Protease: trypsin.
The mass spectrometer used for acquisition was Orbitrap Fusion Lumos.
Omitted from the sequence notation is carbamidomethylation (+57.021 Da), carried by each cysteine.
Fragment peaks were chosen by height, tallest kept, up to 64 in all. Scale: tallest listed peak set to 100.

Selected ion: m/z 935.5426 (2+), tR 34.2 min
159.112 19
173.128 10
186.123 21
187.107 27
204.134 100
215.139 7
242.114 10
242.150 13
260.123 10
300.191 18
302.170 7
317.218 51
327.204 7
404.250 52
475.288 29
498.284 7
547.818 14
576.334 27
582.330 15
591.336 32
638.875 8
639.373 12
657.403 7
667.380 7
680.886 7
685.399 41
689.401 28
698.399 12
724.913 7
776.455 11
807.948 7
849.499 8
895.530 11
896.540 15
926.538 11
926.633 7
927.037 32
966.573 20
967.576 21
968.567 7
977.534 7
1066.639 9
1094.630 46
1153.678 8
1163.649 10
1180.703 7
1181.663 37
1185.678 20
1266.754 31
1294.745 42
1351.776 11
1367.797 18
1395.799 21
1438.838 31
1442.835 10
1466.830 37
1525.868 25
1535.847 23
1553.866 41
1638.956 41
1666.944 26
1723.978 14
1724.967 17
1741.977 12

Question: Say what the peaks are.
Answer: 204.13 y2 +GK | 317.22 y3 +L | 404.25 y4 +S | 475.29 y5 +A | 576.33 y6 +T | 776.46 y8 +SL | 1185.68 y12 | 1442.84 y14 +TR | 187.11 b2 +SV | 300.19 b3 +L | 685.40 b6 +QTR | 895.53 b8 +PL | 966.57 b9 +A | 1094.63 b10 +Q | 547.82 b10++ | 1181.66 b11 +S | 591.34 b11++ | 1294.75 b12 +L | 1395.80 b13 +T | 698.40 b13++ | 1466.83 b14 +A | 1553.87 b15 +S | 1666.94 b16 +L | 1723.98 b17 +G | 186.12 y2-H2O | 1163.65 b11-H2O | 582.33 b11-H2O++ | 638.88 b12-H2O++ | 689.40 b13-H2O++ | 724.91 b14-H2O++ | 1535.85 b15-H2O | 159.11 a2 | 657.40 a6 | 1066.64 a10 | 1266.75 a12 | 1367.80 a13 | 1438.84 a14 | 1525.87 a15 | 1638.96 a16 | 926.54 parent-H2O++ | 215.14 internal LT | 242.11 internal TAS-H2O | 242.15 internal LQ | 260.12 internal TAS | 302.17 internal SLT | 639.37 b12-H2O++ isotope | 967.58 b9 isotope | 1724.97 b17 isotope

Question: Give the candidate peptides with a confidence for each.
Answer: {"SVLQTRPLAQSLTASLGK": 0.99}

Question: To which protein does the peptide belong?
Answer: Glucose sorbosone dehydrogenase (Fjoh_3307, A5FEP9), residues 206 to 223.

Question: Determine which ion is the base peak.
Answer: The peak at m/z 204.134 is the ion y2, which here means the last 2 residues (GK), charge 1+.

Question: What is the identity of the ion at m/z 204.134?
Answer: m/z 204.134 is labelled y2, which refers to the last 2 residues (GK), charge 1+.

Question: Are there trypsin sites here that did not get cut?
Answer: There are none.